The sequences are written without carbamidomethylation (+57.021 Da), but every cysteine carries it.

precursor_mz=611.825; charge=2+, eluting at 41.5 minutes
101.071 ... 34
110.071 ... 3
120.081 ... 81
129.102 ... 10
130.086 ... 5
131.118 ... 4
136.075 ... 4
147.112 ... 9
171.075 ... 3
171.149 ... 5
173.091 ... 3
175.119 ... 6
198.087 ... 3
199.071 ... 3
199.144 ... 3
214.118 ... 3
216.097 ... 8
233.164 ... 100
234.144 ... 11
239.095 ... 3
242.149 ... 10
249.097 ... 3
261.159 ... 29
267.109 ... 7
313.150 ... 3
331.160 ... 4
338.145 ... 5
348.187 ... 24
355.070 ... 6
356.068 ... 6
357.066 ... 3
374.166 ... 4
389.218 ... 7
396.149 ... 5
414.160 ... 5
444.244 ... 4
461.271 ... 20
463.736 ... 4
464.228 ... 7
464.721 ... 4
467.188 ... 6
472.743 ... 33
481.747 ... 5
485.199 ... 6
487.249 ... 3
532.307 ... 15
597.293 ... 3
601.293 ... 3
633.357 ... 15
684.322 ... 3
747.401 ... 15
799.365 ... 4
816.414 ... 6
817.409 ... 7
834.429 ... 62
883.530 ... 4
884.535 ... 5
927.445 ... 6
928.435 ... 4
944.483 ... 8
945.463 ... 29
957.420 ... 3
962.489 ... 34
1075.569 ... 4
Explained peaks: y1 (147.112); y2 (234.144); y3 (348.187); y4 (461.271); y5 (532.307); y6 (633.357); y7 (747.401); y8 (834.429); y9 (962.489); y9^2 (481.747); y10 (1075.569); b2 (261.159); b3 (389.218); y1-H2O (129.102); y1-NH3 (130.086); y3-NH3 (331.160); y4-NH3 (444.244); y8-H2O (816.414); y8-NH3 (817.409); y9-H2O (944.483); y9-NH3 (945.463); y9-H2O^2 (472.743); a2 (233.164); internal TA (173.091); internal QS-H2O (198.087); internal QS (216.097); internal LQ (242.149); internal SNTA (374.166); immonium Q (101.071); immonium F (120.081)
Proposed peptide: FLQSNTALNSK 0.99
Modifications: none
Molecular formula: C53H87N15O18
Intensity explained: 81%
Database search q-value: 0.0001
From protein: Glutamine amidotransferase domain-containing protein (Mp_1g04490, A0AAF6ALG9)

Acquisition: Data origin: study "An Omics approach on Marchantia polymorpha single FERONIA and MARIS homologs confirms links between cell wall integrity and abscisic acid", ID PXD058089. This one is from Marchantia polymorpha. The sample: run type: fraction series; material: thallus with rhizoids; pooled conditions: Tak-1, Tak-2, Mpfer-1, Mpmri-1; extract: strong cation exchange fractionation; fraction: SCX fraction 6. Protein digestion was performed with trypsin. Acquisition: HCD on Q Exactive Plus.